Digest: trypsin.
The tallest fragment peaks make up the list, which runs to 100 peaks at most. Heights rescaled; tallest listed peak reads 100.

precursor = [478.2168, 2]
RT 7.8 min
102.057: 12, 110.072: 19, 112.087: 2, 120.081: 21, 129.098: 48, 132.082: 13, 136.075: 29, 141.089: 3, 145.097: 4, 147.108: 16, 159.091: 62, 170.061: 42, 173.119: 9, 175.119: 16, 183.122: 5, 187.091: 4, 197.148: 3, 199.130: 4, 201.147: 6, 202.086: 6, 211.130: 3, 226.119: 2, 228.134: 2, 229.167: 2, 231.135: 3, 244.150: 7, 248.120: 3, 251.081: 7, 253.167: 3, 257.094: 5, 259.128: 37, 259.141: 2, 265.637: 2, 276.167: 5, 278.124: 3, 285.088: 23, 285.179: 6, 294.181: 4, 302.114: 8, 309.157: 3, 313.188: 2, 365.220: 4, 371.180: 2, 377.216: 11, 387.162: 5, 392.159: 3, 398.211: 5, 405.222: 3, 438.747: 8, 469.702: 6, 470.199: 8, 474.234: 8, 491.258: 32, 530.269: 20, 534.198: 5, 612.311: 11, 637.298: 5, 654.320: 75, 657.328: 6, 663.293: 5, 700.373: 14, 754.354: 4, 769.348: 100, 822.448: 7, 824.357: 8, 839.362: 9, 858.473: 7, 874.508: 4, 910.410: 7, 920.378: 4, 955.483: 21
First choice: WDYNTTR 0.99
Chemical formula: C42H58N12O14
Calculated mass: 954.4195 Da
Mass error: -0.5 ppm
Intensity explained: 42%
Backbone bonds with an ion: 6 of 6
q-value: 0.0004
Measured neutral mass: 954.419 Da
Cleavage: one end was not made by the enzyme
Residues whose order the peaks leave open: none
Labelled peaks: 112.087 [immonium R-17], 136.075 [immonium Y], 159.091 [immonium W], 175.119 [y1], 259.141 [y2-17], 276.167 [y2], 302.114 [b2], 377.216 [y3], 469.702 [p-17^2], 474.234 [y4-17], 491.258 [y4], 637.298 [y5-17], 654.320 [y5], 769.348 [y6]